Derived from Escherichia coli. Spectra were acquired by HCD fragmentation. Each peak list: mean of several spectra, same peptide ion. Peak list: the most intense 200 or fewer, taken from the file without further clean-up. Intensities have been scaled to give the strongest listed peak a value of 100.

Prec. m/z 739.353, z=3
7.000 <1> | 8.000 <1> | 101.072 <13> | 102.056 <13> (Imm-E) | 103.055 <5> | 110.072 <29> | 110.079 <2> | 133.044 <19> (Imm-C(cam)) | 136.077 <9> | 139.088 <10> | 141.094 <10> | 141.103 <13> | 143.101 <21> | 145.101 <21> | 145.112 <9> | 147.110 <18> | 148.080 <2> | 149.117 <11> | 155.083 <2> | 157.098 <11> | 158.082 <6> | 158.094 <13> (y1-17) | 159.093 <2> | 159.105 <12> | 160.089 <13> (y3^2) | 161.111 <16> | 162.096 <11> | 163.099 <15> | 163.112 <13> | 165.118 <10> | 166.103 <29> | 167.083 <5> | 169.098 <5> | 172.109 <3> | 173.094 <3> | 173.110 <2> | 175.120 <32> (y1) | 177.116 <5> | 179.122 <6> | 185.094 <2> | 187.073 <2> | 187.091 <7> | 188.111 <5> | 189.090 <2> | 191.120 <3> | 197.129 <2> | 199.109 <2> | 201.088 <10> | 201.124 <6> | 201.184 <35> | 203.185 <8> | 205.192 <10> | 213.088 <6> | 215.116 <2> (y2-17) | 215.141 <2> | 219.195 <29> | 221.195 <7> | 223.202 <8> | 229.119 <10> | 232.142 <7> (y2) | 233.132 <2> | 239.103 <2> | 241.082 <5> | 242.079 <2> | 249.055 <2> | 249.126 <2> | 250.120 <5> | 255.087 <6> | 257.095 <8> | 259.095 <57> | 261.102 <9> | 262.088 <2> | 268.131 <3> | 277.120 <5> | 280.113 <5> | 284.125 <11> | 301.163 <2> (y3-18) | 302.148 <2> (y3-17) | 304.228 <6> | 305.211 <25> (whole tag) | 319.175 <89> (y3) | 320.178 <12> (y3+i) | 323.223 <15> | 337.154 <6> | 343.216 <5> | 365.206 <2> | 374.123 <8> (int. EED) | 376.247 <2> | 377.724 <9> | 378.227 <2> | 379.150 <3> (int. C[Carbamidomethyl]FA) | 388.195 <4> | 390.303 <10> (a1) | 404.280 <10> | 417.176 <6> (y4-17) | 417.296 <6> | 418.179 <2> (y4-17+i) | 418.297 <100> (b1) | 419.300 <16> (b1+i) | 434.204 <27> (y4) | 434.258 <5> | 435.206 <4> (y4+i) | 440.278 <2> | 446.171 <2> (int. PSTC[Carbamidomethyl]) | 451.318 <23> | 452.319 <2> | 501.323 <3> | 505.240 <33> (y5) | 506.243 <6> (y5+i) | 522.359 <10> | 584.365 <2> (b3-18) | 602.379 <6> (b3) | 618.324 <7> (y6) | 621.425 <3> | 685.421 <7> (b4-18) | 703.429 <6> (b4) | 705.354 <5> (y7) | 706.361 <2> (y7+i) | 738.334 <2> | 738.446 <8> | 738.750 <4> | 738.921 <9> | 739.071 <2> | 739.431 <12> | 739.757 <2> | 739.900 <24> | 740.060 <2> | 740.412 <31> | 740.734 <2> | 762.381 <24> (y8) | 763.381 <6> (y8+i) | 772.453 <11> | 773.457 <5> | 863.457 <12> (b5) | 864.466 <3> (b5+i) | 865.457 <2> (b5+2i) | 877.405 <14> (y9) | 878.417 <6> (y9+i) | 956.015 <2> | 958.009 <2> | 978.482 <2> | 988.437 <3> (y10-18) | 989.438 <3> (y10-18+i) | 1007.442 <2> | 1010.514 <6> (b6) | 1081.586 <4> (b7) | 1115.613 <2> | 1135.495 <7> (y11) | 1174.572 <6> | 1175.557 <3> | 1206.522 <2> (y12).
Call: [iTRAQ8plex]-LPSTC[Carbamidomethyl]FAEEDGSIAN[Deamidated]SGR
Chance of being right: 0.99
Mods: an iTRAQ 8-plex tag on the N-terminus, carbamidomethylation on C5 and deamidation on N15
Chemical formula: C85[13C]7H146N25[15N]O35S
Calculated mass: 2215.0370 Da
Share of listed intensity explained: 40%
Backbone bonds with an ion: 15 of 17
From protein: Formate dehydrogenase, nitrate-inducible, major subunit (fdnG, P24183)
Residues: 614-631
Order not fixed by the main ion series: P2-S3